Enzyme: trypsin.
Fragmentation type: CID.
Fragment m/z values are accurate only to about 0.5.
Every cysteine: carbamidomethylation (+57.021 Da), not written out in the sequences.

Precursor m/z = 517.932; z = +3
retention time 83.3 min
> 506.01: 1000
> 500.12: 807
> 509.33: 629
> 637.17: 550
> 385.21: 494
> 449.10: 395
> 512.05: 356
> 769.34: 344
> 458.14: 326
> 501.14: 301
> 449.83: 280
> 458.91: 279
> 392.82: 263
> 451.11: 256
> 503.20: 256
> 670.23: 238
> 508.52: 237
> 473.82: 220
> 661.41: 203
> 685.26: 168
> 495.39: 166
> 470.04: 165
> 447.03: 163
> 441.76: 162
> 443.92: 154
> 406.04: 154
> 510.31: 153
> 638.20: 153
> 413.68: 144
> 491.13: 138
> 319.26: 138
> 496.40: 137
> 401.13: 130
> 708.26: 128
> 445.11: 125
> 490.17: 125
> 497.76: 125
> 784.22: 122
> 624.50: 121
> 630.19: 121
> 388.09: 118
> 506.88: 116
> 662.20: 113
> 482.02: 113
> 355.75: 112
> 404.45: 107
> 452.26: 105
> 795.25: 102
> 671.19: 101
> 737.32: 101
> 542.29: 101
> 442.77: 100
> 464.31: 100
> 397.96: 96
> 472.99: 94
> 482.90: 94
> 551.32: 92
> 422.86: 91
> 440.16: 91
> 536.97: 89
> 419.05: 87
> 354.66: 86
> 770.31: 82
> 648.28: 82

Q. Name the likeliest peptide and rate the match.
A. VITDIAGSSAWFER
Estimated probability: 99%
Not ruled out: none close

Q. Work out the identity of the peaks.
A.
451.11 y3+
637.17 y4+
708.26 y5+
795.25 y6+
441.76 y7++
506.01 y9++
422.86 b9++
458.14 b10++
551.32 b11++
449.10 b10-H2O++
542.29 b5+ or b11-H2O++
670.23 b7+ or y12++
512.05 precursor-H2O+++
452.26 y3+ M+1
638.20 y4+ M+1

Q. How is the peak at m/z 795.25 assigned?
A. m/z 795.25, ion y6+, the last 6 residues (SAWFER), charge 1+.

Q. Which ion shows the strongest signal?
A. m/z 506.01 is identified as y9++, representing the last 9 residues (AGSSAWFER), charge 2+.